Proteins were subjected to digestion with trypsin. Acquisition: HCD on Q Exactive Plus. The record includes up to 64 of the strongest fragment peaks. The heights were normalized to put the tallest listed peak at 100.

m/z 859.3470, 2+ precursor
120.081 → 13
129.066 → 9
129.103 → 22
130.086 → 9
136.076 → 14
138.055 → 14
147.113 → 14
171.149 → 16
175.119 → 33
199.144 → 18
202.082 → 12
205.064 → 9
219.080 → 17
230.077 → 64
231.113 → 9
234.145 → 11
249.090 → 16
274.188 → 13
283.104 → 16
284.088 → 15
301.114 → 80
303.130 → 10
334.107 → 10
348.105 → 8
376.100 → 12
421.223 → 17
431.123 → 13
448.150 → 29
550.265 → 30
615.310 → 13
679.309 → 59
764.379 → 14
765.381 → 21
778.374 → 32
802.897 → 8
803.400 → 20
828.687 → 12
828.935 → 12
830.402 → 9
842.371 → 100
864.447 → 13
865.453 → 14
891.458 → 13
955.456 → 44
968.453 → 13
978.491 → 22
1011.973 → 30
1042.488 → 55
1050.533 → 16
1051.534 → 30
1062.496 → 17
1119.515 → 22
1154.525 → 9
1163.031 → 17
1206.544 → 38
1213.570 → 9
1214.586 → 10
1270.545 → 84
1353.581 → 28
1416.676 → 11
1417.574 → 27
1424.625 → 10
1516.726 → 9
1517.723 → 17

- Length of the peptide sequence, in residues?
  13 amino acid residues.

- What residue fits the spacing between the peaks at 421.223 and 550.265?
  Taking the difference yields 129.042, in agreement with glutamate (E), residue mass 129.043.

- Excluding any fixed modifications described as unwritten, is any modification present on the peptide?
  Yep: oxidation on M4, N-ethylmaleimide on C5 and oxidation on M11.

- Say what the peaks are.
  imm. Y 136.076
y1 175.119
a2 202.082
internal AM(+15.99) 219.080
b2 230.077
y2 274.188
b3-H2O 283.104
b3-NH3 284.088
b3 301.114
internal DAM(+15.99) 334.107
internal M(+15.99)C(+125.05)-CO 348.105
internal M(+15.99)C(+125.05) 376.100
y3 421.223
b4-NH3 431.123
b4 448.150
y4 550.265
y5-CH4SO 615.310
y5 679.309
y6-CH4SO 778.374
y6 842.371
y7-CH4SO 891.458
y7 955.456
y8-CH4SO 978.491
y8 1042.488
y9-CH4SO 1206.544
y9 1270.545
y10-CH4SO 1353.581
y10 1417.574
y11-CH4SO 1424.625

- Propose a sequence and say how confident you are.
  NDAM(+15.99)C(+125.05)SLYEEM(+15.99)VR [0.99]

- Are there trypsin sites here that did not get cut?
  Count: 0.